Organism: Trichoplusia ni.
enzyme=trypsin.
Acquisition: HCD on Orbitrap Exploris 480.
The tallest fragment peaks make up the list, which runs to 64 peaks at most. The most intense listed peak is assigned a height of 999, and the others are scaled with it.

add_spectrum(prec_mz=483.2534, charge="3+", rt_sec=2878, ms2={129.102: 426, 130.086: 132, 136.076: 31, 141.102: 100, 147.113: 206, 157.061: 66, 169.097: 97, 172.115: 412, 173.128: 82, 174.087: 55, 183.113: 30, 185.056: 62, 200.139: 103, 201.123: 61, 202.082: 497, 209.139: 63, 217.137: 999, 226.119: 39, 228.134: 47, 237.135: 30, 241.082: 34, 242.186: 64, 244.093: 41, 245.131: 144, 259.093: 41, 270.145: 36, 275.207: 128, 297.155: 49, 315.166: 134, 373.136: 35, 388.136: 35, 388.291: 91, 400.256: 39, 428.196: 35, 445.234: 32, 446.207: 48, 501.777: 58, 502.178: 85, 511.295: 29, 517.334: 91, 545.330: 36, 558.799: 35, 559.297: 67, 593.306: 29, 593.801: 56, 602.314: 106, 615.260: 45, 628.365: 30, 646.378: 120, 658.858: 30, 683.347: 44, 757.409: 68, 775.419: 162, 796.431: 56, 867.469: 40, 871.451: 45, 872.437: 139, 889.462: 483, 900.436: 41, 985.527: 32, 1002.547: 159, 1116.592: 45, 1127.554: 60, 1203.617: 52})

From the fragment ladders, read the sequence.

In neutral form, the 3+ precursor at m/z 483.2534 has a mass of 1446.738 Da.

Starting from water plus a proton (19.018), the y series reads from the C-terminus:
y1 147.113: +128.095 = K
y2 275.207: +128.094 = K
y3 388.291: +113.084 = L/I
y4 517.334: +129.043 = E
y5 646.378: +129.044 = E
y6 775.419: +129.041 = E
y7 889.462: +114.043 = N
y8 1002.547: +113.085 = L/I
y9 1116.592: +114.045 = N
y10 1203.617: +87.025 = S
From the last y ion up to MH+: 244.13 = possibly F + P, or L/I + M

Here is the b series, read from the N-terminus and starting from a proton (1.007):
b2 245.131: +244.124 = possibly F + P, or L/I + M
b4 446.207: +201.076 = possibly N + S
b5 559.297: +113.090 = L/I

From these steps alone: [gap 244.124]SNLNEEELKK. Leu and Ile weigh the same, so both are written L.

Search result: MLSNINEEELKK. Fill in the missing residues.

244.124 Da is ML, whose residues add up to 244.125.
The peptide's calculated mass is 1446.739 Da.

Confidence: 99%
Annotation:
ion	m/z
a_2	217.137
internal SN	202.082
y_7	889.462
y_1-H2O	129.102
y_1	147.113
y_6	775.419
y_8	1002.547
b_2	245.131
y_7-NH3	872.437
internal LSN	315.166
y_1-NH3	130.086
y_2	275.207
y_5	646.378
y_10++	602.314
internal NI-CO	200.139
y_3	388.291
y_4	517.334
internal NEEE	502.178
internal LS-CO	173.128
y_6-H2O	757.409
b_5	559.297
internal LK	242.186
internal LS	201.123
y_8++	501.777
y_10-NH3++	593.801
internal SN-CO	174.087
y_10	1203.617
internal LSN-H2O	297.155
b_4	446.207
internal NI	228.134
y_7-H2O	871.451
y_9	1116.592
internal NE	244.093
internal EE	259.093
y_9++	558.799
internal EEE	388.136
b_4-H2O	428.196
internal NEE	373.136
internal EE-H2O	241.082
y_7++	445.234
y_8-NH3	985.527
y_11++	658.858
internal LS-H2O	183.113
y_5-H2O	628.365
y_10-H2O++	593.306